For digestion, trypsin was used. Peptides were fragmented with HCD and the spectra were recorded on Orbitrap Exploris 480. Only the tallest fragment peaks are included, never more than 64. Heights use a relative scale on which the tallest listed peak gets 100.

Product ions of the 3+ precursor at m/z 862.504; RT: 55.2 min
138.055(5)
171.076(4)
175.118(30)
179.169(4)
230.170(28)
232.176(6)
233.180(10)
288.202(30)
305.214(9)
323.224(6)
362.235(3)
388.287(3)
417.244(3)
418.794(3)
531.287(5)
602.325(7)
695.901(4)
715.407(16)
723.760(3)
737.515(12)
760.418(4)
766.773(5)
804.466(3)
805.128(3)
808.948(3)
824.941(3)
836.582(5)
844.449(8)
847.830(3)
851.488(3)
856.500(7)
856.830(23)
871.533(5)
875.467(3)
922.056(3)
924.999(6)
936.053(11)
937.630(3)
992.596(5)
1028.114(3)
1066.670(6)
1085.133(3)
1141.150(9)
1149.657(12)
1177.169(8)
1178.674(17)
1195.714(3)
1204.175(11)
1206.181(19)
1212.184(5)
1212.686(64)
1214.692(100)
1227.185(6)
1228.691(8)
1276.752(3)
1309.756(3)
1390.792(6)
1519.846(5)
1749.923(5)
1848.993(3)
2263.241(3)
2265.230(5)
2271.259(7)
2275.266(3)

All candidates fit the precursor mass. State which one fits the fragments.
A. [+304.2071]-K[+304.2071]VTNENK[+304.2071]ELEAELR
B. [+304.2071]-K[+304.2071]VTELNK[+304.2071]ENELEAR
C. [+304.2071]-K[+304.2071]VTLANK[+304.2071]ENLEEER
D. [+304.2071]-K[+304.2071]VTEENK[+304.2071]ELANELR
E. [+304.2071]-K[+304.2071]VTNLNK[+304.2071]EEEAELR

[+304.2071]-K[+304.2071]VTEENK[+304.2071]ELANELR, listed as D. A count of matched b and y ions gives 15 for A, 14 for B, 11 for C, 30 for D and 15 for E.

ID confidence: 99%
Assigned peaks: [(175.118, "y1 +R"), (288.202, "y2 +L"), (417.244, "y3 +E"), (531.287, "y4 +N"), (602.325, "y5 +A"), (715.407, "y6 +L"), (844.449, "y7 +E"), (1276.752, "y8 +K[+304.2071]"), (1390.792, "y9 +N"), (695.901, "y9²⁺"), (1519.846, "y10 +E"), (760.418, "y10²⁺"), (824.941, "y11²⁺ +E"), (1749.923, "y12 +T"), (875.467, "y12²⁺"), (1848.993, "y13 +V"), (924.999, "y13²⁺"), (737.515, "b1 +[+304.2071]-K[+304.2071]"), (836.582, "b2 +V"), (418.794, "b2²⁺"), (937.630, "b3 +T"), (1066.670, "b4 +E"), (1195.714, "b5 +E"), (1309.756, "b6 +N"), (871.533, "b7²⁺ +K[+304.2071]"), (936.053, "b8²⁺ +E"), (992.596, "b9²⁺ +L"), (1028.114, "b10²⁺ +A"), (1085.133, "b11²⁺ +N"), (1149.657, "b12²⁺ +E"), (1141.150, "b12-NH3²⁺"), (856.500, "prec-H2O³⁺"), (856.830, "prec-NH3³⁺"), (305.214, "cleaved tag")]